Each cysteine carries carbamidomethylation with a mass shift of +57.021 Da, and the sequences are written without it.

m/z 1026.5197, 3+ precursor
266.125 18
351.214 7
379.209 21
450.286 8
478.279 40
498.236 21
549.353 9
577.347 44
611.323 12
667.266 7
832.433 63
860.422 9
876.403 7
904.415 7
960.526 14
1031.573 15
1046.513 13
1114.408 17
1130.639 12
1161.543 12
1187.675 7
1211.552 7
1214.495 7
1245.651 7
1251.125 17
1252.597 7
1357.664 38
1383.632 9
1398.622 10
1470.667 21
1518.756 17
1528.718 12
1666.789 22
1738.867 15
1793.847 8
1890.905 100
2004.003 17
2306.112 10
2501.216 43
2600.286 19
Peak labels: 832.433 = y8 | 960.526 = y9 +K | 1031.573 = y10 +A | 1130.639 = y11 +V | 1245.651 = y12 +D | 1518.756 = y15 +SAD | 1793.847 = y18 +SGM | 1890.905 = y19 +P | 2004.003 = y20 +L | 2501.216 = y24 | 1251.125 = y24(2+) | 2600.286 = y25 +V | 266.125 = b3 +AHG | 379.209 = b4 +L | 478.279 = b5 +V | 577.347 = b6 +V | 351.214 = a4 | 450.286 = a5 | 549.353 = a6 | 498.236 = internal-PVWD | 611.323 = internal-PVWDL
Possible identities:
* AHGLVVPVWDLPSGMSADDVAKPAAAFAER: 90%
Modified residues: none; Backbone bonds with an ion: 13 of 29; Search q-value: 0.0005; Species: Streptomyces rimosus

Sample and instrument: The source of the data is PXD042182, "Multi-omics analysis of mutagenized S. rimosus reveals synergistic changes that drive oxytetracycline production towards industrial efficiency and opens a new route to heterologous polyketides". The origin of the sample is Streptomyces rimosus subsp. rimosus. Conditions of this sample: material: cells. Cleavage enzyme: trypsin. Source instrument: Q Exactive HF. Peaks come from MaxQuant's processed lists, in which most multiply charged fragments are given as 1+.